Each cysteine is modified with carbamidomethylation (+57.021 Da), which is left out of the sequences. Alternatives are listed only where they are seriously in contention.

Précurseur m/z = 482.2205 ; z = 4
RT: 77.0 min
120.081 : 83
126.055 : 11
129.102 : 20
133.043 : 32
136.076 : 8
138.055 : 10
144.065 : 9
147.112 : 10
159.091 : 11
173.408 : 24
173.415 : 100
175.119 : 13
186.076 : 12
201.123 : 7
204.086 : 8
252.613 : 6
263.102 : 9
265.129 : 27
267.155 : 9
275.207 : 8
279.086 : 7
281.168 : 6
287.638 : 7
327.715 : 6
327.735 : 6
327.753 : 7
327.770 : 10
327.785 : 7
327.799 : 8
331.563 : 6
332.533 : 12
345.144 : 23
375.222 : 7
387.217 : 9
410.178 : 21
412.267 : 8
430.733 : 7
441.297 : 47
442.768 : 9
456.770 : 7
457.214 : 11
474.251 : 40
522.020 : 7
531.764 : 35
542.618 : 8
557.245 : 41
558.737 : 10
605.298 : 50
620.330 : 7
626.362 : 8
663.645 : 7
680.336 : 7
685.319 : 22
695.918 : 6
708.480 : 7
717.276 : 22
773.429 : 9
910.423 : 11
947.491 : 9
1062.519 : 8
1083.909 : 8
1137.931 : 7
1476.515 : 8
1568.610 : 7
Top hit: GHGTGFCFDSSFDVHKK
Reliability: almost certain
Error: +0.1 ppm
Intensity explained: 47%
Cleavages seen: 11 of 16
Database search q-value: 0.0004
Source protein: Tax1-binding protein 1 (TAX1BP1, Q86VP1)
Taxon: Homo sapiens
Fragment assignments:
120.081 : 83 <imm F>
126.055 : 11 <unknown>
129.102 : 20 <y1-H2O>
133.043 : 32 <imm C(cam)>
136.076 : 8 <unknown>
138.055 : 10 <unknown>
144.065 : 9 <unknown>
147.112 : 10 <y1>
159.091 : 11 <unknown>
173.408 : 24 <unknown>
173.415 : 100 <unknown>
175.119 : 13 <unknown>
186.076 : 12 <unknown>
201.123 : 7 <unknown>
204.086 : 8 <unknown>
252.613 : 6 <unknown>
263.102 : 9 <internal FD>
265.129 : 27 <unknown>
267.155 : 9 <unknown>
275.207 : 8 <y2>
279.086 : 7 <unknown>
281.168 : 6 <unknown>
287.638 : 7 <unknown>
327.715 : 6 <unknown>
327.735 : 6 <unknown>
327.753 : 7 <unknown>
327.770 : 10 <unknown>
327.785 : 7 <unknown>
327.799 : 8 <unknown>
331.563 : 6 <unknown>
332.533 : 12 <unknown>
345.144 : 23 <unknown>
375.222 : 7 <unknown>
387.217 : 9 <y6++>
410.178 : 21 <b5>
412.267 : 8 <y3>
430.733 : 7 <y7++>
441.297 : 47 <unknown>
442.768 : 9 <unknown>
456.770 : 7 <unknown>
457.214 : 11 <y11+++>
474.251 : 40 <y8++>
522.020 : 7 <unknown>
531.764 : 35 <y9++>
542.618 : 8 <unknown>
557.245 : 41 <b6>
558.737 : 10 <unknown>
605.298 : 50 <y10++>
620.330 : 7 <unknown>
626.362 : 8 <y5>
663.645 : 7 <unknown>
680.336 : 7 <unknown>
685.319 : 22 <y11++>
695.918 : 6 <unknown>
708.480 : 7 <unknown>
717.276 : 22 <b7>
773.429 : 9 <y6>
910.423 : 11 <unknown>
947.491 : 9 <y8>
1062.519 : 8 <y9>
1083.909 : 8 <unknown>
1137.931 : 7 <unknown>
1476.515 : 8 <unknown>
1568.610 : 7 <unknown>

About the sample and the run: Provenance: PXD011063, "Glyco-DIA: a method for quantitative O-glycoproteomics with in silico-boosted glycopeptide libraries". Species: Homo sapiens. Recorded for this sample: material: cells; extract: tryptic digest, VVA lectin enrichment (Tn glycopeptides). The sample was digested using trypsin. For these measurements the instrument was Orbitrap Fusion and fragmentation was done by HCD.